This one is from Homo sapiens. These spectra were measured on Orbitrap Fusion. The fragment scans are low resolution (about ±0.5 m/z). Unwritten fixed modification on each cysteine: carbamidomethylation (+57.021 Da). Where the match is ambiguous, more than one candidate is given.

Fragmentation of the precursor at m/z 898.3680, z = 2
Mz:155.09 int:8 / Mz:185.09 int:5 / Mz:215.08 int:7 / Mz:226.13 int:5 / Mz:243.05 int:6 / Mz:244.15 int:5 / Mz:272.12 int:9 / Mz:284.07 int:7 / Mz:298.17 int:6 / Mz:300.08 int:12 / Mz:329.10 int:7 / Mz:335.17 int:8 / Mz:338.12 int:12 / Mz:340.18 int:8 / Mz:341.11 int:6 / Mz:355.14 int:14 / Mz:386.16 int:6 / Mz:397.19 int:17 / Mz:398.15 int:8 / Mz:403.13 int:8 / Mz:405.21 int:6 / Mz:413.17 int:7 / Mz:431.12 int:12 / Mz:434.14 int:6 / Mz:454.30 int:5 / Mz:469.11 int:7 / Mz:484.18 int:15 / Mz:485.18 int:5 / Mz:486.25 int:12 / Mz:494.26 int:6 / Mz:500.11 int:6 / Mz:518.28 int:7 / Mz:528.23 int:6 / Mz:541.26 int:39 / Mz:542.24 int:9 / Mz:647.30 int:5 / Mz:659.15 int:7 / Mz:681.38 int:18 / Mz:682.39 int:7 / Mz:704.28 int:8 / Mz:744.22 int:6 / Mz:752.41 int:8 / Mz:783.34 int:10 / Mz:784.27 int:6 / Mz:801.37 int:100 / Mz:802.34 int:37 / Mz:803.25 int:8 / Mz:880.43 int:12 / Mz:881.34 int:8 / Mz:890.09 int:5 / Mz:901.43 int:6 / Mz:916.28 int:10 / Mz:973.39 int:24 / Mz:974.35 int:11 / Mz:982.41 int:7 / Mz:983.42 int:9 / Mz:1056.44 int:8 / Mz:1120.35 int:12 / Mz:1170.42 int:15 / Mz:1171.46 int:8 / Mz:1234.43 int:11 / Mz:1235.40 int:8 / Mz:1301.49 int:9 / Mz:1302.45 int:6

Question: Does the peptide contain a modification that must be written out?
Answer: Yes. What should be reported: oxidation on M9 and a heavy SILAC label on K19.

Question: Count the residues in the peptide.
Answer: Peptide length = 19 residues.

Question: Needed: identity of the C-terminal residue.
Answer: K (lysine).

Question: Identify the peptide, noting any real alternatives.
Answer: MGGGGAMNM[Oxidation]GDPYGSGGQK[Label:13C(6)15N(2)] (98%)

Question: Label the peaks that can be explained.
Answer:
y1	155.09
y3	340.18
y4	397.19
a6	403.13
b6-H2O	413.17
b6	431.12
y5	484.18
y5 isotope	485.18
y6	541.26
y6 isotope	542.24
b8-NH3	659.15
y7	704.28
y8-H2O	783.34
y8	801.37
y8 isotope	802.34
y9	916.28
y10	973.39
y10 isotope	974.35
y11	1120.35
y12	1234.43
y12 isotope	1235.40

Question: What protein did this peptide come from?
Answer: Splicing factor, proline- and glutamine-rich (SFPQ, P23246), residues 612 to 630.

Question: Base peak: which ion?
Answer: Ion: y8. m/z: 801.37. Corresponds to the last 8 residues (PYGSGGQK), charge 1+.

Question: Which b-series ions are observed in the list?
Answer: b6.